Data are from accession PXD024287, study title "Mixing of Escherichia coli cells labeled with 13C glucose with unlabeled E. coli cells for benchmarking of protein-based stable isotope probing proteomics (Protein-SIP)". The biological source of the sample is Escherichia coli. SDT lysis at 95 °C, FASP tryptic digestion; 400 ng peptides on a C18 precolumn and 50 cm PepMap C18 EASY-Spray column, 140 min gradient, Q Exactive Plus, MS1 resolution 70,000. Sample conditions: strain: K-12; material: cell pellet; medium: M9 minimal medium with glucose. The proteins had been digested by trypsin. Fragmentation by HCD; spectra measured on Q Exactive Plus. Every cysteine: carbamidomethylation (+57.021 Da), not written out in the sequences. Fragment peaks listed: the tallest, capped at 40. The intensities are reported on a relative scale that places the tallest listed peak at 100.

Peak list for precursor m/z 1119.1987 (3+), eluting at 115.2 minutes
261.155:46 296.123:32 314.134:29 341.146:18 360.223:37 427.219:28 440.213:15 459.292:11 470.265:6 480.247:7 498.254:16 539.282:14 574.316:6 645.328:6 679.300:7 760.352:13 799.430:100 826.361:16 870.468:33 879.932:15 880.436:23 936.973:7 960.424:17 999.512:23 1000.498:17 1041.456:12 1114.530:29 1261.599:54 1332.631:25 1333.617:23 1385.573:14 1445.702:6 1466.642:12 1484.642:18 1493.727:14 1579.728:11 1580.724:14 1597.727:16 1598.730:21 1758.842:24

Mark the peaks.
261.155 y_2
296.123 PSE-H2O internal
314.134 PSE internal
341.146 PQD internal
360.223 y_3
427.219 y_8-NH3^2+
440.213 PQDV internal
459.292 y_4
498.254 PSELA internal
539.282 PQDVV internal
574.316 y_5
679.300 b_6
799.430 y_7
826.361 b_7
870.468 y_8
879.932 y_16^2+
880.436 y_16^2+ isotope
999.512 y_9
1041.456 b_9
1114.530 y_10
1261.599 y_11
1332.631 y_12
1385.573 b_12
1445.702 y_13
1466.642 b_13-H2O
1484.642 b_13
1579.728 b_14-H2O
1580.724 b_14-NH3
1597.727 b_14
1598.730 b_14 isotope
1758.842 y_16

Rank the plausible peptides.
SALEDYFSQSEQVLPSELAFDEAPQDVVNK (prob. 99%)

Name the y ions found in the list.
y2, y3, y4, y5, y7, y8, y9, y10, y11, y12, y13 and y16.